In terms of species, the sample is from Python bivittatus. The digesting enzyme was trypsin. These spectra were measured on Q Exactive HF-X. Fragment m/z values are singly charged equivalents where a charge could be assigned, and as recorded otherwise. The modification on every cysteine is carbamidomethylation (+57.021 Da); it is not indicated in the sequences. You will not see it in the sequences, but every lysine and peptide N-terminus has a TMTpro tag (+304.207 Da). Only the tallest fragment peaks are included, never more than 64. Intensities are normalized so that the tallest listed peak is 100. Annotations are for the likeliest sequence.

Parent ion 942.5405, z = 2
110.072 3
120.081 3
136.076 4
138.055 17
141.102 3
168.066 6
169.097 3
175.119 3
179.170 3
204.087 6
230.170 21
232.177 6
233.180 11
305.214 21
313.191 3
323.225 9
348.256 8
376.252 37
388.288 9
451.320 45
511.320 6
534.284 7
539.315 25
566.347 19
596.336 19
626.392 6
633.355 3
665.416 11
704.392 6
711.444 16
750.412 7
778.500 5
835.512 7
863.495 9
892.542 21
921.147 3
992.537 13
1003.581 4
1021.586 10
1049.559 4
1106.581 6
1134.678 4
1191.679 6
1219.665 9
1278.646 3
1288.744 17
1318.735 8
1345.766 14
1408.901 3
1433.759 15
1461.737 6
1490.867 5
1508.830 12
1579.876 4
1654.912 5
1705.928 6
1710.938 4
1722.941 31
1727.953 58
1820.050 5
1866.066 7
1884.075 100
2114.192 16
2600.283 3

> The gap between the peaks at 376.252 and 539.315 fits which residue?
Gap 163.063: tyrosine (Y), residue mass 163.063.

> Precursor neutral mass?
1883.066 Da; that is (m/z − 1.00728) times 2.

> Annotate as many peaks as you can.
ion	m/z
y1 +K	451.320
y2 +N(+0.98)	566.347
y3 +V	665.416
y4 +L	778.500
y6 +GG	892.542
y7 +E	1021.586
y8 +L	1134.678
y10 +PG	1288.744
y11 +G	1345.766
y12 +Y	1508.830
b1 +A	376.252
b2 +Y	539.315
b3 +G	596.336
b5 +PG	750.412
b6 +L	863.495
b7 +E	992.537
b8 +G	1049.559
b9 +G	1106.581
b10 +L	1219.665
b11 +V	1318.735
b12 +N(+0.98)	1433.759
y7-H2O	1003.581
a1	348.256
a2	511.320
precursor	1884.075
imm Y	136.076
cleaved tag	305.214

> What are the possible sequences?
{"AYGPGLEGGLVN(+0.98)K": "99%"}

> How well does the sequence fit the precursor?
A theoretical m/z of 942.5398 puts the error at +0.8 ppm.

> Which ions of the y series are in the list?
y1, y2, y3, y4, y6, y7, y8, y10, y11 and y12.